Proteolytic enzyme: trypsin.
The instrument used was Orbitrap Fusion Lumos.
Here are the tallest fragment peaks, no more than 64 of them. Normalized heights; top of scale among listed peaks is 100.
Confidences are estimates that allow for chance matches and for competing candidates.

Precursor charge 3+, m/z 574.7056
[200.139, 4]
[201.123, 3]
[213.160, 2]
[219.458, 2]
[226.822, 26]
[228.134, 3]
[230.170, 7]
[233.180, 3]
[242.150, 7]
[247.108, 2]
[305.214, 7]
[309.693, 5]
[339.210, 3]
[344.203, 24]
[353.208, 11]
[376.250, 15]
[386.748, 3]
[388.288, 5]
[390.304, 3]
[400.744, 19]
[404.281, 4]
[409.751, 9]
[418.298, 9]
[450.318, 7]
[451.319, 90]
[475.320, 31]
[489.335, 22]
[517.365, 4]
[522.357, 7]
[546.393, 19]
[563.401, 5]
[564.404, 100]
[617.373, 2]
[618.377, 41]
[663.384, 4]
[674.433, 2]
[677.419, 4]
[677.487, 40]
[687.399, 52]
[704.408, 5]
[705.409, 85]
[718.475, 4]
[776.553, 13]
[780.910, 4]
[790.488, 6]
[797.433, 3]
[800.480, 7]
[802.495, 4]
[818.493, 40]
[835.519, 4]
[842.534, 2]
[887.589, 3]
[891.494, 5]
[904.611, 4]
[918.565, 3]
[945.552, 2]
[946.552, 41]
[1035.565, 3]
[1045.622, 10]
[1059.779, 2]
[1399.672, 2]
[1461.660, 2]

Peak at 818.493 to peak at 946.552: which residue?
The spacing of 128.059 matches glutamine (Q), whose residue mass is 128.059.

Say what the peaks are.
451.319 y1 +K[TMTpro] | 564.404 y2 +I | 677.487 y3 +I | 776.553 y4 +V | 904.611 y5 +Q | 376.250 b1 +[TMTpro]-A | 489.335 b2 +I | 618.377 b3 +E | 705.409 b4 +S | 818.493 b5 +L | 946.552 b6 +Q | 1045.622 b7 +V | 546.393 y2-H2O | 887.589 y5-NH3 | 687.399 b4-H2O | 800.480 b5-H2O | 677.419 a4 | 200.139 int QV-CO | 201.123 int SL | 213.160 int VI | 228.134 int QV | 242.150 int LQ | 305.214 whole tag

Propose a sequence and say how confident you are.
[TMTpro]-AIESLQVIIK[TMTpro]
Probability: 99%

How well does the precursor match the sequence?
m/z calculated: 574.7055. Resulting error: +0.1 ppm.

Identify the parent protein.
Adventurous gliding motility protein U (agmU, Q6MMZ1), residues 60 to 69.

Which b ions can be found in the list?
b1, b2, b3, b4, b5, b6 and b7.

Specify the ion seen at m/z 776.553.
mz=776.553; ion=y4; description=the last 4 residues (VIIK), charge 1+